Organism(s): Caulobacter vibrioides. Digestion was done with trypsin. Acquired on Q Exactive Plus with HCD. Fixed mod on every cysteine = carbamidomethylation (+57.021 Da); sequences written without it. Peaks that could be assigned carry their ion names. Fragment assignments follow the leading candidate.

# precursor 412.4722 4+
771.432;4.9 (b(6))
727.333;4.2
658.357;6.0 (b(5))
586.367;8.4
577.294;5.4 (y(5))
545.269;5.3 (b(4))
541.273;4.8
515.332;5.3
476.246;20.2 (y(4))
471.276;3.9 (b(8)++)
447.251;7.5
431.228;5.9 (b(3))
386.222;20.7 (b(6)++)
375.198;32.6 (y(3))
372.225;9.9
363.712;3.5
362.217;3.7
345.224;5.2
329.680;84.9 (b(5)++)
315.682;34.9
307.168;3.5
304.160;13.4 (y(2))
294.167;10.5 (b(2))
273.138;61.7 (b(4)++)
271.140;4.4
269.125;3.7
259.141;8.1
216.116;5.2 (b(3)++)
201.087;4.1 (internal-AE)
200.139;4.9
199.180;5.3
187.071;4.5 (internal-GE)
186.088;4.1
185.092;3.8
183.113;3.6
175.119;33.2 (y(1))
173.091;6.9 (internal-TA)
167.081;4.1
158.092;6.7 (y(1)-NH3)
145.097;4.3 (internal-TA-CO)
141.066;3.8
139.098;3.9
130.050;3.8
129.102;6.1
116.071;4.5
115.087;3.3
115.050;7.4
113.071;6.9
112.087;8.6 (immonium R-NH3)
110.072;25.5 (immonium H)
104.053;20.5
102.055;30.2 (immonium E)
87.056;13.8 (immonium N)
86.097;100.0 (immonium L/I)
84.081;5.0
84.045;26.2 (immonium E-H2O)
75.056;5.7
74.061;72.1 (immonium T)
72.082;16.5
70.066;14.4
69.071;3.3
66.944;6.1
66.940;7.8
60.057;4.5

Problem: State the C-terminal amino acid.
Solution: R, that is, arginine.

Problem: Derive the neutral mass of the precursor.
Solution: That works out to 1645.860 Da: (m/z − 1.00728) × 4.

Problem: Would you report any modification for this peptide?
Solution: Modifications to report: none.

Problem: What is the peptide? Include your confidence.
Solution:
1. RHHNLLIGETTAER [confident]

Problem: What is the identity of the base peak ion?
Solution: It is immonium L/I at m/z 86.097: the immonium ion of leucine or isoleucine.

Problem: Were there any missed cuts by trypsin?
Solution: 1 skipped, after R1.